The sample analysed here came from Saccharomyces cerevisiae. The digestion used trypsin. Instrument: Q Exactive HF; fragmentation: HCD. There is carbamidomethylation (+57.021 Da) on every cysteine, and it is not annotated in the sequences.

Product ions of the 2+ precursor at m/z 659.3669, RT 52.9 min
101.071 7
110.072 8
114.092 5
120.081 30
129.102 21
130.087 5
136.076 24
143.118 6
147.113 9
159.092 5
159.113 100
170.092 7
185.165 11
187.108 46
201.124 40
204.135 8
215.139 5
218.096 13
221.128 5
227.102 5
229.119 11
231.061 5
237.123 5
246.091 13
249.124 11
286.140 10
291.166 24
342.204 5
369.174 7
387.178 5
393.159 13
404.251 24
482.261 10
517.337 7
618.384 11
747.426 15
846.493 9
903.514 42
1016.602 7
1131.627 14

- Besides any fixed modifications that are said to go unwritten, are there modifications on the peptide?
  No, there is none to report.

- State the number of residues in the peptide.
  The peptide has 13 residues.

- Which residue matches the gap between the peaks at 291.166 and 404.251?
  A difference of 113.085 is observed; it matches leucine or isoleucine (L/I), residue mass 113.084.

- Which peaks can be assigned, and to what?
  147.113 y1
204.135 y2
291.166 y3
404.251 y4
517.337 y5
618.384 y6
747.426 y7
846.493 y8
903.514 y9
1016.602 y10
1131.627 y11
187.108 b2
129.102 y1-H2O
130.087 y1-NH3
159.113 a2
201.124 internal LS
215.139 internal TI
229.119 internal DI
286.140 internal DIG

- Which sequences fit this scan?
  SVDIGVETILSGK
Assignment confidence: near certain, 99%

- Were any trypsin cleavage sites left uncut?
  No, none.

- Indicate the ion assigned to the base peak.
  The ion a2 accounts for m/z 159.113: the first 2 residues (SV), charge 1+, minus CO.

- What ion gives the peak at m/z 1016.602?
  The signal at m/z 1016.602 is annotated y10: the last 10 residues (IGVETILSGK), charge 1+.